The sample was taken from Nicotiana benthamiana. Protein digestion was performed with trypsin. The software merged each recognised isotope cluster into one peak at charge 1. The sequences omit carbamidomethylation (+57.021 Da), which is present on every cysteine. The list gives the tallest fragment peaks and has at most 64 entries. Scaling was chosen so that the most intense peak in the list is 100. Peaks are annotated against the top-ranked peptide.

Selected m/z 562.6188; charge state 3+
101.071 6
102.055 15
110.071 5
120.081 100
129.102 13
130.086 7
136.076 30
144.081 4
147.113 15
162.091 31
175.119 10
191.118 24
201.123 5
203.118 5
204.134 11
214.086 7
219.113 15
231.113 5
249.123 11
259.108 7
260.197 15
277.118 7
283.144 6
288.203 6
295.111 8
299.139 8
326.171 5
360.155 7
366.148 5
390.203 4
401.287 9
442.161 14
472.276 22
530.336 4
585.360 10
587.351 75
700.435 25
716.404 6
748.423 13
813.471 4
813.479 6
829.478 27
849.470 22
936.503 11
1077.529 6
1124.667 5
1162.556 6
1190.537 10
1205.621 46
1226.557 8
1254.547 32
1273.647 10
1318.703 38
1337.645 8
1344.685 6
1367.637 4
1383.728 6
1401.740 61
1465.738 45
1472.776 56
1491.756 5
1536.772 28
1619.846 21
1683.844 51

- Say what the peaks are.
  175.119 (y1 +R) | 288.203 (y2 +I) | 401.287 (y3 +L) | 587.351 (y5 +GE) | 700.435 (y6 +L) | 829.478 (y7 +E) | 442.161 (b3 +YYD) | 299.139 (a2) | 101.071 (Q immonium) | 102.055 (E immonium) | 136.076 (Y immonium)

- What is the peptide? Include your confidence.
  YYDLSSQELGELIR, very high